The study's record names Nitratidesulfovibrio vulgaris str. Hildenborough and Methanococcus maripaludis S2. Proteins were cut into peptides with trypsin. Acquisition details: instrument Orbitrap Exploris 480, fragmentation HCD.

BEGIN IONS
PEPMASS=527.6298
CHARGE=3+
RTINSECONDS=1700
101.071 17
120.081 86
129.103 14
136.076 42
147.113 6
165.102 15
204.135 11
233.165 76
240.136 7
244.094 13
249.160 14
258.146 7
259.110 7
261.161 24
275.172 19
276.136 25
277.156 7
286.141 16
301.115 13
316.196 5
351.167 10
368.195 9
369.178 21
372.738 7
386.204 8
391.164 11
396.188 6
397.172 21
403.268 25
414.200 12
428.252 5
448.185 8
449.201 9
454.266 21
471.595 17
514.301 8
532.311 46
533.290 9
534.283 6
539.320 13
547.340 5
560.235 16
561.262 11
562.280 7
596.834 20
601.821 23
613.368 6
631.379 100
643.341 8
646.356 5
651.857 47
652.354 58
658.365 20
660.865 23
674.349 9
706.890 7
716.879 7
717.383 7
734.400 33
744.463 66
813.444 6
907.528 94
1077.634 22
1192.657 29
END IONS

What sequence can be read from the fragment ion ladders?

Converting the precursor at m/z 527.6298 (3+) to neutral mass gives 1579.868 Da.

The y ions, taken from the C-terminus, build up from water plus a proton (19.018):
y1 147.113: +128.095 = K
y2 204.135: +57.022 = G
y3 275.172: +71.037 = A
y4 403.268: +128.096 = K
y5 532.311: +129.043 = E
y6 631.379: +99.068 = V
y7 744.463: +113.084 = L/I
y8 907.528: +163.065 = Y
y10 1077.634: +170.106 = a gap that could be A + V, or G + L/I
y11 1192.657: +115.023 = D
Beyond the last y ion, up to the whole peptide (MH+): 388.22 = an unresolved gap

The b ions, taken from the N-terminus, build up from a proton (1.007):
b2 261.161: +260.154 = a gap that could be F + L/I
b 674.349: +413.188 = an unresolved gap

Across the two ladders, b 261.161 to the complement of y 1192.657: 128.06 = Q

So far the sequence reads [260.154 Da]QD[170.106 Da]YLVEKAGK, with masses in place of the unread parts. Read L as L or I.

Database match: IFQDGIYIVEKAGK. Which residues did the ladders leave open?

260.154: IF, 260.152 by calculation
170.106: GI, 170.106 by calculation
The peptide's calculated mass is 1579.861 Da.

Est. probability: 99%
Marked peaks: 101.071 is imm Q | 120.081 is imm F | 129.103 is y(1)-H2O | 136.076 is imm Y | 147.113 is y(1) | 204.135 is y(2) | 233.165 is a(2) | 244.094 is int. QD | 249.160 is int. IY-CO | 258.146 is y(3)-NH3 | 261.161 is b(2) | 275.172 is y(3) | 276.136 is int. FQ | 277.156 is int. IY | 286.141 is int. DGI | 301.115 is int. QDG | 316.196 is y(6)(2+) | 372.738 is y(7)(2+) | 386.204 is int. EKAG | 391.164 is int. FQD | 403.268 is y(4) | 414.200 is int. QDGI | 428.252 is int. VEKA | 448.185 is int. FQDG | 449.201 is int. DGIY | 454.266 is y(8)(2+) | 514.301 is y(5)-H2O | 532.311 is y(5) | 539.320 is y(10)(2+) | 596.834 is y(11)(2+) | 613.368 is y(6)-H2O | 631.379 is y(6) | 646.356 is a(6) | 651.857 is y(12)-H2O(2+) | 652.354 is y(12)-NH3(2+) | 660.865 is y(12)(2+) | 674.349 is b(6) | 734.400 is y(13)(2+) | 744.463 is y(7) | 907.528 is y(8) | 1077.634 is y(10) | 1192.657 is y(11)